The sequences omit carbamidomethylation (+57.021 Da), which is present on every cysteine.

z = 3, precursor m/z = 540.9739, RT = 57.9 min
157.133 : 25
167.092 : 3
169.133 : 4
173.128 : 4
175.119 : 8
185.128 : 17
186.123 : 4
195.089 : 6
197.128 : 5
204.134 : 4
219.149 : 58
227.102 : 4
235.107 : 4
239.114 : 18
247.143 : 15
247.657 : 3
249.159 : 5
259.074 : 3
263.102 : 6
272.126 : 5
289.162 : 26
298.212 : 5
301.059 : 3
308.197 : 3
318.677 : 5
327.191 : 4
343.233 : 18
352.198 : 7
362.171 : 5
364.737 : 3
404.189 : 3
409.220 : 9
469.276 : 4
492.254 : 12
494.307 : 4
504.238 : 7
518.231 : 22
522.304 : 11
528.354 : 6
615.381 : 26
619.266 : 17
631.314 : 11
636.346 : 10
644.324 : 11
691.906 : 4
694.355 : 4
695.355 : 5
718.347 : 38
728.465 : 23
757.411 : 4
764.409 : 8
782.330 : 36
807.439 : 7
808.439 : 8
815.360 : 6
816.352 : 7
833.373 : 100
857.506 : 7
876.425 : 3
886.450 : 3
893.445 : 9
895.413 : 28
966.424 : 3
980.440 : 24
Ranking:
1. THLGINQELSGKPVK - very high, 99%
Modified residues: none; Precursor mass error: +0.2 ppm; Backbone bonds with an ion: 10 of 14; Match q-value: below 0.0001; From protein: Methylthioribose-1-phosphate isomerase (mtnA, O67879); Order not shown by the fragments: T1-H2, G11-K12, P13-K15
What each peak is: 239.11 (b2) | 308.20 (y6 2+) | 318.68 (b6 2+) | 343.23 (y3) | 352.20 (b3) | 364.74 (y7 2+) | 409.22 (b4) | 494.31 (a5) | 522.30 (b5) | 528.35 (y5) | 615.38 (y6) | 636.35 (b6) | 691.91 (y13 2+) | 728.47 (y7) | 764.41 (b7) | 857.51 (y8) | 876.43 (b8-NH3) | 893.45 (b8)

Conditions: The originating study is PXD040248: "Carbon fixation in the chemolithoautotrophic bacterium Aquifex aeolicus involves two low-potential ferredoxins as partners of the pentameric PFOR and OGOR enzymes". Sample origin: Aquifex aeolicus. Recorded for this sample: strain: VF5; material: cells; medium: SME mineral medium with thiosulfate under H2/CO2; time: late exponential phase; extract: total protein extract (5% SDS), S-Trap digestion. Peptides were produced with trypsin as the protease. Mass spectrometer: Q Exactive. Fragmentation method: HCD.